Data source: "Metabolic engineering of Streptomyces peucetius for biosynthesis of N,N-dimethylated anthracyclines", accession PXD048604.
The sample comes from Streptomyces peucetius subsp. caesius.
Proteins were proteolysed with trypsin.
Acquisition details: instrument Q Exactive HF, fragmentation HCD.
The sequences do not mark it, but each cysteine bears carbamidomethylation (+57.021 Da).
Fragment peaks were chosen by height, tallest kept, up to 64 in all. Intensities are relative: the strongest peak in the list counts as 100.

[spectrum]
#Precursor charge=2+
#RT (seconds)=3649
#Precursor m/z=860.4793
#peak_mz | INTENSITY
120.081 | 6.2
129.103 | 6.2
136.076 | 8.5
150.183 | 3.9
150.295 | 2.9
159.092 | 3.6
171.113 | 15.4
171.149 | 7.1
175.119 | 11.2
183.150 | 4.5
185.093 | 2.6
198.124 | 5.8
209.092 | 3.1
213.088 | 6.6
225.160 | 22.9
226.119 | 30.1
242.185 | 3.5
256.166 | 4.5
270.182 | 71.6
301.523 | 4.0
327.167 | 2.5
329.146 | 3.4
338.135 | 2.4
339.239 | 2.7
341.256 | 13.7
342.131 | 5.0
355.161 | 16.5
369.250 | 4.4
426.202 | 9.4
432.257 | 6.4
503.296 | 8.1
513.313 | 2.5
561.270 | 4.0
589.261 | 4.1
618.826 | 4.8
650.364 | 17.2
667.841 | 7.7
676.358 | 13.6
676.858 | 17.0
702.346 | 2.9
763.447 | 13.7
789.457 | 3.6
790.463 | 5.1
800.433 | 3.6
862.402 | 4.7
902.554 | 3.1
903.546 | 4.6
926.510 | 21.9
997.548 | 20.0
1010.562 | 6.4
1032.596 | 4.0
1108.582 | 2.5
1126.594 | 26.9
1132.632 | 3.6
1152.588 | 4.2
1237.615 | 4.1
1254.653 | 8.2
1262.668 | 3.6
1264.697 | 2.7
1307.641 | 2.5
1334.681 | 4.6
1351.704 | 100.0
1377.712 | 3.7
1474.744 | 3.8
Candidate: LGVVPQEAYLFAGTVR (0.99)
Calculated mass: 1718.9356 Da
Error: +4.9 ppm
Explained intensity: 77%
Backbone bonds with an ion: 12 of 15
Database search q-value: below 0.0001
From protein: ABC transporter ATP-binding protein/permease (OGH68_12480, A0ABY6I5E4)
Neutral mass: 1718.944 Da
Stretches of unproven order: L1-G2, G13-V15
Fragment assignments:
175.12	y(1)
432.26	y(4)
503.30	y(5)
650.36	y(6)
763.45	y(7)
926.51	y(8)
997.55	y(9)
1126.59	y(10)
1254.65	y(11)
1351.70	y(12)
676.36	y(12)^2
171.11	b(2)
270.18	b(3)
369.25	b(4)
1108.58	y(10)-H2O
1237.62	y(11)-NH3
618.83	y(11)-H2O^2
1334.68	y(12)-NH3
667.84	y(12)-NH3^2
242.19	a(3)
341.26	a(4)
198.12	internal-PQ-CO
226.12	internal-PQ
256.17	internal-GVV
329.15	internal-QEA
355.16	internal-PQE
426.20	internal-PQEA
589.26	internal-PQEAY
702.35	internal-PQEAYL
120.08	immonium F
136.08	immonium Y
676.86	y(12)^2 isotope